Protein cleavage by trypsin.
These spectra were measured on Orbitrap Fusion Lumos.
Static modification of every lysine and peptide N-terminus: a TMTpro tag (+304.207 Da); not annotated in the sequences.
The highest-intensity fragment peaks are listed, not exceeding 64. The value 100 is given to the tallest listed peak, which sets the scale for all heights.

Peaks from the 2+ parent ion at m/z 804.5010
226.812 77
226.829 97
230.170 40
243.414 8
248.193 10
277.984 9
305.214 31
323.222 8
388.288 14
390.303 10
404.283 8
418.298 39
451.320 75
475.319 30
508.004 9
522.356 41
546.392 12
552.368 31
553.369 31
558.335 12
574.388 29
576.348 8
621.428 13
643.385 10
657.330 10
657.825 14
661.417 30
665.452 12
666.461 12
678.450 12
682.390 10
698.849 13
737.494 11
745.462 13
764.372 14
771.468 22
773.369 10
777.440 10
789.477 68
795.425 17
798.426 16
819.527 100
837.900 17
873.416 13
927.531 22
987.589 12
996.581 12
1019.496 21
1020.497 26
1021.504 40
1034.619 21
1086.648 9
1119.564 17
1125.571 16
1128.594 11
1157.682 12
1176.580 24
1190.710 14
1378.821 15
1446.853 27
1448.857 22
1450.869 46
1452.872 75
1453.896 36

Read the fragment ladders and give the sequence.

Precursor m/z 804.5010 at 2+ works out to 1606.987 Da neutral mass.

The y-ion series, read from the C-terminus, with a start of 19.018 (water plus a proton):
y1 451.320: +432.302 = K(+304.21)
y2 522.356: +71.036 = A
y3 621.428: +99.072 = V
y5 819.527: +198.099 = a gap consistent with P + T
y7 1034.619: +215.092 = a gap consistent with N + T, or Q + S
y? 1190.710: +156.091 = a gap consistent with R, or G + V
Last y ion to MH+: 417.28 = L/I with the terminal +304.21

From a start of one proton (1.007), the b ions read from the N-terminal end:
b1 418.298: +417.291 = L/I with the terminal +304.21
b2 475.319: +57.021 = G
b3 574.388: +99.069 = V
b4 661.417: +87.029 = S
b5 789.477: +128.060 = Q
b7 987.589: +198.112 = a gap consistent with P + T
b8 1086.648: +99.059 = V
b9 1157.682: +71.034 = A
Difference between MH+ less water and the last b ion: 432.30 = K(+304.21)

What the steps support is LGVSQ[198.112]VAK; they leave the rest open. Any L could be I.

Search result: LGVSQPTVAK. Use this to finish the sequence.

- PT: calculated 198.100, observed 198.112
Peptide mass: 1606.990 Da (calculated).

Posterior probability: 99%
Peak identities: 305.214 = intact tag; 390.303 = a1+; 418.298 = b1+; 451.320 = y1+; 475.319 = b2+; 522.356 = y2+; 546.392 = a3+; 558.335 = y8-H2O++; 574.388 = b3+; 621.428 = y3+; 661.417 = b4+; 771.468 = b5-H2O+; 789.477 = b5+; 819.527 = y5+; 987.589 = b7+; 1034.619 = y7+; 1086.648 = b8+; 1157.682 = b9+; 1190.710 = y9+